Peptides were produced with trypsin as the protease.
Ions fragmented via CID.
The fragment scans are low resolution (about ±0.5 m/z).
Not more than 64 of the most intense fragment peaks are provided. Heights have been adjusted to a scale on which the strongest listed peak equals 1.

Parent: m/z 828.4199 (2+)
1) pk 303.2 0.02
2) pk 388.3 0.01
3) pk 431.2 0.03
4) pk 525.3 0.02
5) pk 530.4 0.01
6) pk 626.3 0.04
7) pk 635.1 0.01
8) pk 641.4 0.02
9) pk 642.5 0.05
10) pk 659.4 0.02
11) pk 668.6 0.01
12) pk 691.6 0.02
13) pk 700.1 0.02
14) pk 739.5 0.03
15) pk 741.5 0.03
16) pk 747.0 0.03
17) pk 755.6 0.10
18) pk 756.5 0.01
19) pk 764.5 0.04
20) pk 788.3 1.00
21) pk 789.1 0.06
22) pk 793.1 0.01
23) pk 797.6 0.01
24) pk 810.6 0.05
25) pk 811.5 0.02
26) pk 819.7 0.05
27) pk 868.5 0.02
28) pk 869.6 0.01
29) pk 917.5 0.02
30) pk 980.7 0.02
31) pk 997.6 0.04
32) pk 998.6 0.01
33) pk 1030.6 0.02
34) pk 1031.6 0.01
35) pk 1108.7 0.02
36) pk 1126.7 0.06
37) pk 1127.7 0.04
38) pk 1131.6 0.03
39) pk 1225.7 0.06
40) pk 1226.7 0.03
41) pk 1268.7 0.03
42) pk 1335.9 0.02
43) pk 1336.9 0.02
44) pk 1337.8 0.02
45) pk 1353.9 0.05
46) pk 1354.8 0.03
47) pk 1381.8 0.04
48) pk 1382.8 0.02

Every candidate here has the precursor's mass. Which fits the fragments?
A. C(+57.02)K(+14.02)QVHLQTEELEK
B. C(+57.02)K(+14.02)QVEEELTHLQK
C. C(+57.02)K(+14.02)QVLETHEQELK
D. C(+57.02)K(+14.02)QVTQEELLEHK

The answer is B, C(+57.02)K(+14.02)QVEEELTHLQK. b and y ions matched in the spectrum: 7 for A, 22 for B, 7 for C and 7 for D.

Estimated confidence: 90%
Fragment annotation:
m/z 388.3: y(3)
m/z 626.3: y(5)
m/z 739.5: y(6)
m/z 868.5: y(7)
m/z 997.6: y(8)
m/z 1126.7: y(9)
m/z 1225.7: y(10)
m/z 1353.9: y(11)
m/z 303.2: b(2)
m/z 431.2: b(3)
m/z 530.4: b(4)
m/z 659.4: b(5)
m/z 788.3: b(6)
m/z 917.5: b(7)
m/z 1030.6: b(8)
m/z 1131.6: b(9)
m/z 1268.7: b(10)
m/z 1381.8: b(11)
m/z 755.6: b(12)++
m/z 1108.7: y(9)-H2O
m/z 1336.9: y(11)-NH3
m/z 641.4: b(5)-H2O
m/z 819.7: parent-H2O++
m/z 869.6: y(7) isotope
m/z 998.6: y(8) isotope
m/z 1031.6: b(8) isotope
m/z 1127.7: y(9) isotope
m/z 1226.7: y(10) isotope
m/z 1337.8: y(11)-NH3 isotope
m/z 1354.8: y(11) isotope
m/z 1382.8: b(11) isotope